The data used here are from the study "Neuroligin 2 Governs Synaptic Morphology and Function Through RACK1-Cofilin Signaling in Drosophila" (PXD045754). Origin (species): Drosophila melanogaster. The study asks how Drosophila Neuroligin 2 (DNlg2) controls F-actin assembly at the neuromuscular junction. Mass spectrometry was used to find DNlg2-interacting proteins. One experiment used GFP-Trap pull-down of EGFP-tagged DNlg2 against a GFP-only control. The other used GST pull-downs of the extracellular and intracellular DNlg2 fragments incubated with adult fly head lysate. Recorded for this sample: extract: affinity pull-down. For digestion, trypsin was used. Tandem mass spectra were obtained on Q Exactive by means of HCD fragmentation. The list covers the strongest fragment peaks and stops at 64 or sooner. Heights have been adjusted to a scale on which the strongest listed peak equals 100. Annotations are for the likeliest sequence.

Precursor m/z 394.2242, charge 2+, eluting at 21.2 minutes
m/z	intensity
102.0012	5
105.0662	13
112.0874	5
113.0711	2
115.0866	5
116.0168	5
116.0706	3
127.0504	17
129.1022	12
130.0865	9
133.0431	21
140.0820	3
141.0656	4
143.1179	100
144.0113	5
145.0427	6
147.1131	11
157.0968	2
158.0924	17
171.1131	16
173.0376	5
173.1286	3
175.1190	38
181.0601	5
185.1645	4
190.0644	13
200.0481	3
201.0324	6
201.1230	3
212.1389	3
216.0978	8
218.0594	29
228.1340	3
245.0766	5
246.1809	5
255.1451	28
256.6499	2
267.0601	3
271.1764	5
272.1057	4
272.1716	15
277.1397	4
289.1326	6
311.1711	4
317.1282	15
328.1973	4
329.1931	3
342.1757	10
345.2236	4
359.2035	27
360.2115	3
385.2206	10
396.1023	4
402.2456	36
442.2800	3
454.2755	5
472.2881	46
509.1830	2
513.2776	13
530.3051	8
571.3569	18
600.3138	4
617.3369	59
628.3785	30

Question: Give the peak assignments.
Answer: Imm-R-NH3 at 112.09, a(2)+ at 143.12, y(1)-NH3+ at 158.09, b(2)+ at 171.11, internal-IS-CO at 173.13, y(1)+ at 175.12, internal-IS at 201.12, internal-SQ at 216.10, internal-GGL at 228.13, y(2)-NH3+ at 271.18, y(3)-NH3+ at 328.20, y(3)+ at 345.22, precursor-H2O++ at 385.22, y(4)+ at 402.25, y(5)-NH3+ at 513.28, y(5)+ at 530.31, y(6)-NH3+ at 600.31, y(6)+ at 617.34

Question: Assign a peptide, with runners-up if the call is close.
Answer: GISQGGLR [0.99]

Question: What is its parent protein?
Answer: Fat-body protein 1 (Fbp1, Q04691), residues 383 to 390.

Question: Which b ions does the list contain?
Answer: b2.

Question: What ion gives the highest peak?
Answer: You are looking at a(2)+ at m/z 143.1179, which corresponds to the first 2 residues (GI), charge 1+, minus CO.

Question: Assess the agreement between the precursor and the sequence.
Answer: Calculated m/z: 394.2247; error: -1.2 ppm.